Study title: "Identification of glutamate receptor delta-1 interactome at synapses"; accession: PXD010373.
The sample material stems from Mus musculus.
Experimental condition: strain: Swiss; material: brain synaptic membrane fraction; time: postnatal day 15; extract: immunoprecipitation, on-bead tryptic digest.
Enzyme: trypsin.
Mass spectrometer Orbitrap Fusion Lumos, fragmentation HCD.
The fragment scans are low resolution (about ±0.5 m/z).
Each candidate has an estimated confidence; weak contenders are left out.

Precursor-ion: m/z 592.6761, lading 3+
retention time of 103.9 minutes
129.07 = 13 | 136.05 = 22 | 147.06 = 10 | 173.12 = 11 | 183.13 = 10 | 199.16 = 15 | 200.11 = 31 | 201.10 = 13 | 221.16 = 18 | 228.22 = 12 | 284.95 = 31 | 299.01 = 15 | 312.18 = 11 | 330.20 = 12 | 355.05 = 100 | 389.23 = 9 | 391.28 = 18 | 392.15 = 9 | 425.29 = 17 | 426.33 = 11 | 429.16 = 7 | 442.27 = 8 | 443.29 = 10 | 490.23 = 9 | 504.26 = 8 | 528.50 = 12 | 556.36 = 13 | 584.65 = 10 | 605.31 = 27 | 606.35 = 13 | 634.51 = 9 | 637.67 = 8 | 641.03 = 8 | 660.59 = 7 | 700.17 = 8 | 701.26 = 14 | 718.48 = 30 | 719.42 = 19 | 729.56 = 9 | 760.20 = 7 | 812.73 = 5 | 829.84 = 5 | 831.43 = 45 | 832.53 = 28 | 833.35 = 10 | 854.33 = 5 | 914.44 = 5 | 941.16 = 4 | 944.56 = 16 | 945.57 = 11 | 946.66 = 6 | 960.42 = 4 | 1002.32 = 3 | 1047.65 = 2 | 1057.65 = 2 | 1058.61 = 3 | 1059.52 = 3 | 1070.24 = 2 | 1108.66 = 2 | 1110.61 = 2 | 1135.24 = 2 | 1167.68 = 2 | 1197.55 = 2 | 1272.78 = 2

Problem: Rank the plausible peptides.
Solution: {"NLYLSQLIILDTLEK": "firm"}

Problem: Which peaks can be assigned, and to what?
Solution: 129.07 = y1-H2O+; 136.05 = immonium Y; 147.06 = y1+; 200.11 = a2+; 228.22 = b2+; 389.23 = y3+; 391.28 = b3+; 490.23 = y4+; 504.26 = b4+; 605.31 = y5+; 606.35 = y5+ 13C; 718.48 = y6+; 831.43 = y7+ or y14++; 944.56 = y8+; 1057.65 = y9+; 1058.61 = b9+; 1167.68 = y10-H2O+; 1272.78 = y11+

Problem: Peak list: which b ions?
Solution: b2, b3, b4 and b9.